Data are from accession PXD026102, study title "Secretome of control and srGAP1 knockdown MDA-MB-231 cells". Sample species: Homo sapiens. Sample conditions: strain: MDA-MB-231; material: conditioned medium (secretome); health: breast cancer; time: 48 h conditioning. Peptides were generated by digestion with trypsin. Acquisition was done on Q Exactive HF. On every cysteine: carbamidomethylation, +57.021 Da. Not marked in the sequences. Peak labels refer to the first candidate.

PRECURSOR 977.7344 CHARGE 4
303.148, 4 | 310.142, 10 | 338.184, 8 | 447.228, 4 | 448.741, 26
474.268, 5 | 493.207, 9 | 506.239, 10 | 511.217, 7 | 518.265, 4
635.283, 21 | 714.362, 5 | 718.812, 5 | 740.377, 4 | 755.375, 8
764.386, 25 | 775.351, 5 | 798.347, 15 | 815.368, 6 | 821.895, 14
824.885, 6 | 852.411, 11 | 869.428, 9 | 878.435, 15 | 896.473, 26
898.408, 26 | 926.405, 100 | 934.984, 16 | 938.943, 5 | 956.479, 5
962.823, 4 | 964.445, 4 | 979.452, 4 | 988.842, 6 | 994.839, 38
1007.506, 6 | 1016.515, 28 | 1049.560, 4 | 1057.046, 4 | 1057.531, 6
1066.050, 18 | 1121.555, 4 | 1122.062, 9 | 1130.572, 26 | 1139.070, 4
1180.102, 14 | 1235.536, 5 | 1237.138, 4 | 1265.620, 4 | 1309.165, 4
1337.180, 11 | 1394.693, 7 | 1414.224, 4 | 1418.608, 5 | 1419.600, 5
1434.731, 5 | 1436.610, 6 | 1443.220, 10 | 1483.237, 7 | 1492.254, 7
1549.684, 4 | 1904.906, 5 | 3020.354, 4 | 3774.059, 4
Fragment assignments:
| m/z | ion |
|---|---|
| 474.268 | y4 |
| 896.473 | y7 |
| 448.741 | y7++ |
| 447.228 | y11+++ |
| 764.386 | y13++ |
| 821.895 | y14++ |
| 878.435 | y15++ |
| 934.984 | y16++ |
| 1016.515 | y17++ |
| 1066.050 | y18++ |
| 1130.572 | y19++ |
| 1180.102 | y20++ |
| 1337.180 | y24++ |
| 1394.693 | y25++ |
| 1443.220 | y26++ |
| 994.839 | y27+++ |
| 506.239 | b4 |
| 635.283 | b5 |
| 798.347 | b6 |
| 926.405 | b7 |
| 1235.536 | b10 |
| 1436.610 | b13 |
| 718.812 | b13++ |
| 1549.684 | b14 |
| 775.351 | b14++ |
| 824.885 | b15++ |
| 938.943 | b17++ |
| 755.375 | y13-H2O++ |
| 869.428 | y15-H2O++ |
| 1007.506 | y17-H2O++ |
| 1057.046 | y18-H2O++ |
| 1057.531 | y18-NH3++ |
| 1121.555 | y19-H2O++ |
| 1122.062 | y19-NH3++ |
| 1434.731 | y26-NH3++ |
| 1483.237 | y27-NH3++ |
| 303.148 | b2-NH3 |
| 1418.608 | b13-H2O |
| 1419.600 | b13-NH3 |
| 898.408 | a7 |
| 310.142 | internal PPD |
| 511.217 | internal PPDGGS |
Sequences that fit:
  YRADEYQPPDGGSLVEVYLLDTSIQSDHREIEGR: 0.99
Modified residues: none
Chemical formula: C169H259N47O60
Theoretical neutral mass: 3906.8660 Da
Precursor mass error: +10.9 ppm
Precursor neutral mass: 3906.908 Da
Residues whose order the peaks leave open: Y1-D4, G11-S13, T22-S23, I24-D27, H28-E30, I31-R34